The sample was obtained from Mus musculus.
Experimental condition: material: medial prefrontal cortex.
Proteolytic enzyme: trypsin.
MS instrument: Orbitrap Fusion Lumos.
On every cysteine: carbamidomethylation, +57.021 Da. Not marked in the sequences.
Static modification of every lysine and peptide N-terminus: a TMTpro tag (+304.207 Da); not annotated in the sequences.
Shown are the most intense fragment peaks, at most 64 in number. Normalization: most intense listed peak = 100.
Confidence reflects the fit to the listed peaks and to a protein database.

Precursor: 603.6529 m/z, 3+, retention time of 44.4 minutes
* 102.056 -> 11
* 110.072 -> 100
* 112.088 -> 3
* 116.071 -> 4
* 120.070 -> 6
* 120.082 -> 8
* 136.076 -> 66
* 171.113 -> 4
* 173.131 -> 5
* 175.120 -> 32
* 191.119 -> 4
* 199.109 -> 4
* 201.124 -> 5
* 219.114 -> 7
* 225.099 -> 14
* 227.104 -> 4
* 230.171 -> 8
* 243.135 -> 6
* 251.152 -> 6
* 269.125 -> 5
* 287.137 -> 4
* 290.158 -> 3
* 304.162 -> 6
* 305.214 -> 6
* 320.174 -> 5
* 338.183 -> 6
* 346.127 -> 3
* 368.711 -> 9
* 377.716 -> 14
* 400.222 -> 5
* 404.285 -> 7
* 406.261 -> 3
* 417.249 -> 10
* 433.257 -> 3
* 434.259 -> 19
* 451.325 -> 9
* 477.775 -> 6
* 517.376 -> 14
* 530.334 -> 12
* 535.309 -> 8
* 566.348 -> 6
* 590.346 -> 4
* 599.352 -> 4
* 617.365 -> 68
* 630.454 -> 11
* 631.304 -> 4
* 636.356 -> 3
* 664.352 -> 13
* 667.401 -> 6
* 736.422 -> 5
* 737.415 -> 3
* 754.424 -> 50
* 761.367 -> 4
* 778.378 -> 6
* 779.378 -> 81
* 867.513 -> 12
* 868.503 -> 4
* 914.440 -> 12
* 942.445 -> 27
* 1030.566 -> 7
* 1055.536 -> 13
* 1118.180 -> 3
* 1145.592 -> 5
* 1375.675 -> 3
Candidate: ETEDYLHSLLER
Probability: 0.99
Other candidates: none
Explained intensity: 81% | Backbone bonds with an ion: 11 of 11 | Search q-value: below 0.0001 | Protein: Consortin (Cnst, Q8CBC4) | Position in protein: 529-540
Assigned peaks: imm. E 102.056, imm. H 110.072, imm. R-NH3 112.088, imm. Y 136.076, int. SL-CO 173.131, y1 175.120, int. SL 201.124, int. HS 225.099, int. LE 243.135, int. LH 251.152, y2-NH3 287.137, y2 304.162, cleaved tag 305.214, int. LHS-H2O 320.174, int. LHS 338.183, int. TED 346.127, y6-H2O++ 368.711, y6++ 377.716, y3-NH3 400.222, a1 406.261, y3 417.249, b1 434.259, y4 530.334, b2 535.309, y5-H2O 599.352, y5 617.365, b8-H2O++ 631.304, a3 636.356, b3 664.352, y6-H2O 736.422, y6 754.424, b4-H2O 761.367, b4 779.378, y7 867.513, b5 942.445, y8 1030.566, b6 1055.536, y9 1145.592, y11 1375.675